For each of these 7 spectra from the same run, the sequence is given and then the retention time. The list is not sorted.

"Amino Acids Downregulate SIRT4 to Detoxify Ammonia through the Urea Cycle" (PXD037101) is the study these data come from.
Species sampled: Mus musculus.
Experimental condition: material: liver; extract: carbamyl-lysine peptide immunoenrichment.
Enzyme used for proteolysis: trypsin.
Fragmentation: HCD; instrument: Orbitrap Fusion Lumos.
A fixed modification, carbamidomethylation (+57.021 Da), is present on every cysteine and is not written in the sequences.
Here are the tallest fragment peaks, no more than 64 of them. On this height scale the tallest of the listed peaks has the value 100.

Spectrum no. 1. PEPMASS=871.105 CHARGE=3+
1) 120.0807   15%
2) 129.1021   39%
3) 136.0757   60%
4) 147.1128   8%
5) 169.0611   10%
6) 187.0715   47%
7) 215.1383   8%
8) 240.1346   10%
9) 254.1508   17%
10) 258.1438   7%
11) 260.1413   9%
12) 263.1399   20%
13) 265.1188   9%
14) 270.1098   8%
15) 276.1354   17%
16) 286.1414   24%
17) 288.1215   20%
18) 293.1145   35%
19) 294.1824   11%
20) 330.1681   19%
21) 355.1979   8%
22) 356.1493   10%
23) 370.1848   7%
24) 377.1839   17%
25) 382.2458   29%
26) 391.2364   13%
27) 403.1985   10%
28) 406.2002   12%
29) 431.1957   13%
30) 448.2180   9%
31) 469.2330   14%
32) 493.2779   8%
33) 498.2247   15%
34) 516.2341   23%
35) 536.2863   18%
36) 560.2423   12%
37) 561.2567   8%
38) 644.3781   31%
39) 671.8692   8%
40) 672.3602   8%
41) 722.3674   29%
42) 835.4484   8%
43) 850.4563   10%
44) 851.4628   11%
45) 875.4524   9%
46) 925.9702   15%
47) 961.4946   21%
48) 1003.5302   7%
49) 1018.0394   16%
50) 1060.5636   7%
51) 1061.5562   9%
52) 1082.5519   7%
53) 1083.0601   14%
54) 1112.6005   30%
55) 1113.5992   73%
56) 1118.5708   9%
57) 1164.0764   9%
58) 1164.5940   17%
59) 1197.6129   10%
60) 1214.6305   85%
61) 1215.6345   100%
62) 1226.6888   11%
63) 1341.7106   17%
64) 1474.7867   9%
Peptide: EGVYELATFQMKPGGPALWGNAFK
Confidence in the match: 99%
Labelled peaks: 120.0807 immonium F, 129.1021 y(1)-18, 136.0757 immonium Y, 147.1128 y(1), 169.0611 b(2)-18, 187.0715 b(2), 240.1346 y(4)^2+, 258.1438 a(3), 286.1414 b(3), 294.1824 y(2), 377.1839 internal TFQ, 406.2002 internal YEL, 431.1957 b(4)-18, 448.2180 internal ATFQ, 493.2779 internal PGGPAL, 536.2863 y(5), 560.2423 b(5)-18, 671.8692 y(13)^2+, 722.3674 y(6), 835.4484 y(7), 1003.5302 y(9), 1060.5636 y(10), 1197.6129 y(12)-17, 1214.6305 y(12), 1215.6345 y(12) iso1
Elution time: 53.2 minutes

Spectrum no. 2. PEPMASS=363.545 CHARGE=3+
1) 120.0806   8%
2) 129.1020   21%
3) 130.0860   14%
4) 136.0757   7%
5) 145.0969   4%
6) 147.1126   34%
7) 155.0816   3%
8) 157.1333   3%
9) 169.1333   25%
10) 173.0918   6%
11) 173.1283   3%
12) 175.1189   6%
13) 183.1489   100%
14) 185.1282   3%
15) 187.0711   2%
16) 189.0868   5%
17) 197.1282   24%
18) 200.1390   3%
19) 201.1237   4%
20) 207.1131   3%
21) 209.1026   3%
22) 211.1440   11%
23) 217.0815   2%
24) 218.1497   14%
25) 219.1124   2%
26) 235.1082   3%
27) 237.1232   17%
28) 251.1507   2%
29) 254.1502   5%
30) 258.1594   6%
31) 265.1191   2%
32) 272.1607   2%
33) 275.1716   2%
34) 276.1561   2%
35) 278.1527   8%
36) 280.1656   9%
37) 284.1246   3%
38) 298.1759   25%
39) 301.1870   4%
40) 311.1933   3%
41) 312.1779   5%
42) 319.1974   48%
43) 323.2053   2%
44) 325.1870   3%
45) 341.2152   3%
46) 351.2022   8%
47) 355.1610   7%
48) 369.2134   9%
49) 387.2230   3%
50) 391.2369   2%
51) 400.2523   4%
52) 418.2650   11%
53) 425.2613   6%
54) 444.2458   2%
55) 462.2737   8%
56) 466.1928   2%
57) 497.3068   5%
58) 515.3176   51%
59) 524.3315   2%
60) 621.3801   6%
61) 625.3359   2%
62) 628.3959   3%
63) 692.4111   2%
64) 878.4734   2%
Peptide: LPGEAPVIHR
Confidence in the match: 99%
Labelled peaks: 175.1189 y(1), 183.1489 a(2), 211.1440 b(2), 284.1246 internal PGE, 311.1933 y(5)^2+, 312.1779 y(2), 355.1610 internal PGEA, 425.2613 y(3), 524.3315 y(4), 621.3801 y(5), 692.4111 y(6), 878.4734 y(8)
Elution time: 25.3 minutes

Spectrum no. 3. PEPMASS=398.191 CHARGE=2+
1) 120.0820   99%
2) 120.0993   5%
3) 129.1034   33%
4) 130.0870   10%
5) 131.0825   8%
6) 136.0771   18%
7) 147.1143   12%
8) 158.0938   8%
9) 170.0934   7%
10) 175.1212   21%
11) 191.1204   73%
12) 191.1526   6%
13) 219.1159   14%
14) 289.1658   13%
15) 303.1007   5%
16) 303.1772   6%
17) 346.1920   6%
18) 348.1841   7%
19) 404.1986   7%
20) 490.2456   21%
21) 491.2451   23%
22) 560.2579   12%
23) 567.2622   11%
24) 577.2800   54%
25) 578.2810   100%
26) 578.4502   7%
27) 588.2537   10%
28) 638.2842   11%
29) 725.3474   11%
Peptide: AFSGSGNR
Confidence in the match: 98%
Labelled peaks: 120.0820 immonium F, 158.0938 y(1)-17, 175.1212 y(1), 191.1204 a(2), 219.1159 b(2), 289.1658 y(2), 346.1920 y(3), 490.2456 y(5), 577.2800 y(6)
Elution time: 6.2 minutes

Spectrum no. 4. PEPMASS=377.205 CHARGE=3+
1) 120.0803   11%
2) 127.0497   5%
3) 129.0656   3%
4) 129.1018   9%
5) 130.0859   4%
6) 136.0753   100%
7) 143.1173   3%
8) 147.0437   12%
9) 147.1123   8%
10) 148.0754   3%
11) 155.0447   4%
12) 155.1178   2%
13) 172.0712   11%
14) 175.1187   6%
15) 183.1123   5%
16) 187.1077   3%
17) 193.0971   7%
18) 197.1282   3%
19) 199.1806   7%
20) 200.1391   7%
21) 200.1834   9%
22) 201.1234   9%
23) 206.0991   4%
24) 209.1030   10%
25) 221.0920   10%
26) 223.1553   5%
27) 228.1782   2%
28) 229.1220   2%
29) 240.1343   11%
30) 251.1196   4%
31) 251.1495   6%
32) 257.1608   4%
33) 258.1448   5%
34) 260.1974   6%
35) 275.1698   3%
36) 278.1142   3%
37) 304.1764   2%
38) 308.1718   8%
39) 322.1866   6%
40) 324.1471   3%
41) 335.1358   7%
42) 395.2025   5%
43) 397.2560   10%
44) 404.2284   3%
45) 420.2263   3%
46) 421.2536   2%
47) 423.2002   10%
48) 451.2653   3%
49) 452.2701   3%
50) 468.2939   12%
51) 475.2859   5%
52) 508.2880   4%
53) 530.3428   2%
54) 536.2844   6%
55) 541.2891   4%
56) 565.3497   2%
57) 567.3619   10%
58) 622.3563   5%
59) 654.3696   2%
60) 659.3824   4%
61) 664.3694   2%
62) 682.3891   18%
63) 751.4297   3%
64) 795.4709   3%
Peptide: YGNIDVAHLK
Confidence in the match: 99%
Labelled peaks: 129.1018 y(1)-18, 130.0859 y(1)-17, 136.0753 immonium Y, 147.1123 y(1), 172.0712 internal GN, 193.0971 a(2), 209.1030 internal AH, 221.0920 b(2), 223.1553 internal HL-28, 251.1495 internal HL, 260.1974 y(2), 308.1718 internal VAH, 322.1866 internal AHL, 335.1358 b(3), 397.2560 y(3), 421.2536 internal VAHL, 423.2002 internal DVAH, 451.2653 y(4)-17, 468.2939 y(4), 567.3619 y(5), 682.3891 y(6), 795.4709 y(7)
Elution time: 29.0 minutes

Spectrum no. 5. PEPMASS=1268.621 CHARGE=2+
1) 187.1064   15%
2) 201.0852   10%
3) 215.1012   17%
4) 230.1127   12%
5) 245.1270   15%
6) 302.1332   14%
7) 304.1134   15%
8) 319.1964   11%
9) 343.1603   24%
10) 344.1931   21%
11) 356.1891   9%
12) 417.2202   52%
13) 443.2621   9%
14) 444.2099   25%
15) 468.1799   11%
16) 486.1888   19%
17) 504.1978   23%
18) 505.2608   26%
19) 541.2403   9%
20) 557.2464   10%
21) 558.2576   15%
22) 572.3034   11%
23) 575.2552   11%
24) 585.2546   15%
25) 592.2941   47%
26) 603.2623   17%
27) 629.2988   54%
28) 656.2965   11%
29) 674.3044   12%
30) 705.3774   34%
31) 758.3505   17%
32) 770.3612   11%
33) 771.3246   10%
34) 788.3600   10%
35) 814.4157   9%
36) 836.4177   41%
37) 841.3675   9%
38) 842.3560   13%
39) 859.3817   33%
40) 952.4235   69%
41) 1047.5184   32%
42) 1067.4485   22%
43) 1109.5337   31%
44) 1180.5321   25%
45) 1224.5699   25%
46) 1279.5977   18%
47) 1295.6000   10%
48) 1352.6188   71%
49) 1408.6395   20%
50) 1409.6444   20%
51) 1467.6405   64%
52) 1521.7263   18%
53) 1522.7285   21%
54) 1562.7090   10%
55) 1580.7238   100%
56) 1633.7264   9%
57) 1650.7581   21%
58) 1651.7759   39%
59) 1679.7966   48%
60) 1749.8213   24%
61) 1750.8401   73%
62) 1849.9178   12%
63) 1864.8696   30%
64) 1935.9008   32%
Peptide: DVQTPFVVELEVLDGHEPDGGQR
Confidence in the match: 99%
Labelled peaks: 187.1064 a(2), 215.1012 b(2), 343.1603 b(3), 417.2202 y(4), 443.2621 internal PFVV, 444.2099 b(4), 572.3034 internal PFVVE, 629.2988 y(6), 758.3505 y(7), 770.3612 b(7)-17, 952.4235 y(9), 1067.4485 y(10), 1180.5321 y(11), 1279.5977 y(12), 1408.6395 y(13), 1409.6444 y(13) iso1, 1521.7263 y(14), 1522.7285 y(14) iso1, 1633.7264 y(15)-17, 1650.7581 y(15), 1749.8213 y(16)
Elution time: 54.1 minutes

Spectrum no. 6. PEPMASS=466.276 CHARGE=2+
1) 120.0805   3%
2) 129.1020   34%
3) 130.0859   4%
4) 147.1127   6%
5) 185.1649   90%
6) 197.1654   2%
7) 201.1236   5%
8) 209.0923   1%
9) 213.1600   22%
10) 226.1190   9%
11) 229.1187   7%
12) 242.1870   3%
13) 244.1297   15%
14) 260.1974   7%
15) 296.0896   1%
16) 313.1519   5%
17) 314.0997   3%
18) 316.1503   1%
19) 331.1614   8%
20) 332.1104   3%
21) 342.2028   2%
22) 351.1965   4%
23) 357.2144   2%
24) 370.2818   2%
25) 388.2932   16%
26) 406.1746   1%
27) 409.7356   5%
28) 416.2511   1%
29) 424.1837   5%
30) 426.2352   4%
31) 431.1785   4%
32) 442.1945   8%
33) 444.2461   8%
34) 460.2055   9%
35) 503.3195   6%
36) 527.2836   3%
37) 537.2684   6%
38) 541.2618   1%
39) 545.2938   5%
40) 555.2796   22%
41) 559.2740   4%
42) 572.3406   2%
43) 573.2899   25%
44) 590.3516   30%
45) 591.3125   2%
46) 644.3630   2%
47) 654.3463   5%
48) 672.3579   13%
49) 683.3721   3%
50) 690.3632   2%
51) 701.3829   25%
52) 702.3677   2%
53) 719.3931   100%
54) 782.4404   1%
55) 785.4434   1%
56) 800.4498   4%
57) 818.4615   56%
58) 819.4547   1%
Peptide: IVESDKLK
Confidence in the match: 99%
Labelled peaks: 129.1020 y(1)-18, 130.0859 y(1)-17, 147.1127 y(1), 185.1649 a(2), 201.1236 internal VE-28, 213.1600 b(2), 229.1187 internal VE, 242.1870 y(2)-18, 244.1297 internal DK, 260.1974 y(2), 313.1519 internal SDK-18, 314.0997 internal ESD-18, 316.1503 internal VES, 331.1614 internal SDK, 332.1104 internal ESD, 342.2028 b(3), 351.1965 y(6)-18^2+, 357.2144 internal DKL, 370.2818 y(3)-18, 388.2932 y(3), 409.7356 y(7)^2+, 431.1785 internal VESD, 444.2461 internal SDKL, 460.2055 internal ESDK, 503.3195 y(4), 572.3406 y(5)-18, 590.3516 y(5), 644.3630 a(6), 654.3463 b(6)-18, 672.3579 b(6), 701.3829 y(6)-18, 702.3677 y(6)-17, 719.3931 y(6), 785.4434 b(7), 800.4498 y(7)-18, 818.4615 y(7)
Elution time: 17.2 minutes

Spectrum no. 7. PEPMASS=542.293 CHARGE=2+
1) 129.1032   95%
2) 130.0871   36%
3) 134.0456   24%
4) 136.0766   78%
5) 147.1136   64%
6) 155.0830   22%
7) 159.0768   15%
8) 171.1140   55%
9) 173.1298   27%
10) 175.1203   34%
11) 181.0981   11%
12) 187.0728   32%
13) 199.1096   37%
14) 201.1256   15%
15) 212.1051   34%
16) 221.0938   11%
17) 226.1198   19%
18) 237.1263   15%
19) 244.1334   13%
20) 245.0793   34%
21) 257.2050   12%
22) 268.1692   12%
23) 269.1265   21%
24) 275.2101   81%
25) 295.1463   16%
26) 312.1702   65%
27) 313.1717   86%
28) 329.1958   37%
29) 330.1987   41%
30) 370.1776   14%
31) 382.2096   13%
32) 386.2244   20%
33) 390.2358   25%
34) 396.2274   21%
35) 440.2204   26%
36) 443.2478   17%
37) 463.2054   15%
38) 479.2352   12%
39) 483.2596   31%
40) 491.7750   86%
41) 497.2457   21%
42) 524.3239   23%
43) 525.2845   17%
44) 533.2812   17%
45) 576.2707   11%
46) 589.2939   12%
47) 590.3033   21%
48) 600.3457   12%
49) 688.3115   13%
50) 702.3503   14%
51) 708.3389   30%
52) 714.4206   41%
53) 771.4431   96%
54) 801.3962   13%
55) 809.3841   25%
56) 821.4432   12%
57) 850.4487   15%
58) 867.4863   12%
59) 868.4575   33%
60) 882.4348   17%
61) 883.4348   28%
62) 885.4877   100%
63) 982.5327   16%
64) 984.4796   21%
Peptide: TPNGPNIDKK
Confidence in the match: 99%
Labelled peaks: 129.1032 y(1)-18, 130.0871 y(1)-17, 147.1136 y(1), 155.0830 internal GP, 171.1140 a(2), 181.0981 b(2)-18, 199.1096 b(2), 212.1051 internal PN, 244.1334 internal DK, 269.1265 internal PNG, 275.2101 y(2), 295.1463 b(3)-18, 370.1776 b(4), 382.2096 internal GPNI, 386.2244 y(7)^2+, 390.2358 y(3), 440.2204 internal PNID, 443.2478 y(8)^2+, 483.2596 y(9)-17^2+, 491.7750 y(9)^2+, 600.3457 y(5)-17, 714.4206 y(6), 771.4431 y(7), 809.3841 b(8), 867.4863 y(8)-18, 868.4575 y(8)-17, 885.4877 y(8), 982.5327 y(9)
Elution time: 15.7 minutes